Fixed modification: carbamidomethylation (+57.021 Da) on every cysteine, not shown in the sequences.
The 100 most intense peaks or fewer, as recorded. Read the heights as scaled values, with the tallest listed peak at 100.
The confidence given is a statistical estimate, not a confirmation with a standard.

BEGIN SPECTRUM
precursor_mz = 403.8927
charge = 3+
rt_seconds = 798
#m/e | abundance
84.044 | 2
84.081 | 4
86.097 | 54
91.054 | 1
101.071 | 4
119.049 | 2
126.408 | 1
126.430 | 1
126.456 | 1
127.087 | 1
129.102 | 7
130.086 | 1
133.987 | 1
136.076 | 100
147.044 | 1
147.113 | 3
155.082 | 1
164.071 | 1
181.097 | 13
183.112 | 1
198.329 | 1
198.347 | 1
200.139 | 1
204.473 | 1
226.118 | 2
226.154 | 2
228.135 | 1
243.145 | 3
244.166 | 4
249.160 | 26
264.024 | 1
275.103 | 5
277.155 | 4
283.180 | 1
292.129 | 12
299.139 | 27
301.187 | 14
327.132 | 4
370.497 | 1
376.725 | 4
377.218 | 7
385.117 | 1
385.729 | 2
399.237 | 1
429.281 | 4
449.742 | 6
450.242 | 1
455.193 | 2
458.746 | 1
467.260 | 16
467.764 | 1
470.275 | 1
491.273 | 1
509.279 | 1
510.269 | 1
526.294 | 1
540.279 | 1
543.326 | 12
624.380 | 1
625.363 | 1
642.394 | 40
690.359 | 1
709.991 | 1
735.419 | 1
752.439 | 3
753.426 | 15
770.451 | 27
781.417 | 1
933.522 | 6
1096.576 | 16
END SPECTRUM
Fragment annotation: imm Y = 136.076; imm L/I = 86.097; y(6)+ = 642.394; int YY-CO = 299.139; y(7)+ = 770.451; a(2)+ = 249.160; y(9)+ = 1096.576; y(8)++ = 467.260; y(7)-NH3+ = 753.426; y(3)+ = 301.187; int YQ = 292.129; y(5)+ = 543.326; y(1)-H2O+ = 129.102; y(7)-NH3++ = 377.218; y(8)+ = 933.522; int YY = 327.132; b(2)+ = 277.155; imm Q = 101.071; y(4)+ = 429.281; imm K-NH3 = 84.081; y(2)+ = 244.166; int NK = 243.145; y(1)+ = 147.113; int YYQ = 455.193; imm Q-NH3 = 84.044; y(7)++ = 385.729; y(2)-H2O+ = 226.154; y(6)-NH3+ = 625.363; y(8)++ isotope = 467.764; y(5)-NH3+ = 526.294; int VNKG = 399.237; int GP = 155.082; int QV-CO = 200.139; y(9)-NH3++ = 540.279; y(8)-NH3++ = 458.746; int QVNK = 470.275; y(1)-NH3+ = 130.086; int GP-CO = 127.087; int QV = 228.135
Likeliest peptide: LYYQVNKGPK [99%]
Monoisotopic mass: 1208.6554 Da
Precursor mass error: +0.8 ppm
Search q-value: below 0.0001
Organism: Sordaria macrospora

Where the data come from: The sample comes from Sordaria macrospora. Sample conditions: strain: R19027 (wild type); genotype: wild type; genome: PRJNA391581; material: mycelium; time: 7 days; medium: BMM liquid medium; method: trypsin digestion, pH 8. Proteolytic enzyme: trypsin.